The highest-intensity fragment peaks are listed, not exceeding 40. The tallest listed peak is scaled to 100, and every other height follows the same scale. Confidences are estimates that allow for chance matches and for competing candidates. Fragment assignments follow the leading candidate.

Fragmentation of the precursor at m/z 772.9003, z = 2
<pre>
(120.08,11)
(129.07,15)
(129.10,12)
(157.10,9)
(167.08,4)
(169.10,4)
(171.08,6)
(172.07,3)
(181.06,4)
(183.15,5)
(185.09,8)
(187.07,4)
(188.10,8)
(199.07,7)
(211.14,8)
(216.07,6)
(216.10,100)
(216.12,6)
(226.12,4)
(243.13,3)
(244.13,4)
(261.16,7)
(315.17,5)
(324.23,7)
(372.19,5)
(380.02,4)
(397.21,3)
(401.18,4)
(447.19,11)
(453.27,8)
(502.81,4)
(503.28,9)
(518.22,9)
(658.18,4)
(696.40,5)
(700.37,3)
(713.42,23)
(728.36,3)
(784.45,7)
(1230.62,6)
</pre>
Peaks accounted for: 261.16: y2 +NK, 503.28: y4 +LE, 713.42: y6 +PL, 784.45: y7 +A, 1230.62: y11, 216.10: b2 +TN, 315.17: b3 +V, 129.10: y1-H2O, 244.13: y2-NH3, 372.19: y3-H2O, 696.40: y6-NH3, 199.07: b2-NH3, 188.10: a2, 157.10: int PS-CO, 167.08: int PS-H2O, 169.10: int AP, 183.15: int PL-CO, 185.09: int PS, 187.07: int DA, 211.14: int PL, 243.13: int LE, 324.23: int PLL, 397.21: int DAPL, 447.19: int PSFD, 453.27: int PLLE, 518.22: int PSFDA, 120.08: immonium F
Shortlist: {"TNVPSFDAPLLENK": "probable"}
Molecular formula: C69H109N17O23 | Calculated mass: 1543.7882 Da | Share of listed intensity explained: 82% | Cleavages seen: 6 of 13 | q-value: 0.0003 | Residues the ladder does not order: T1-N2, P4-D7, P9-L10, L11-E12, N13-K14

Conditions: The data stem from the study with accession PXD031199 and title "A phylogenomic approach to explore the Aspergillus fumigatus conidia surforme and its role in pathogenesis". Experimental condition: material: conidial surface peptides (trypsin shaving); medium: potato dextrose agar. The proteins were cleaved with trypsin. Run on Q Exactive HF.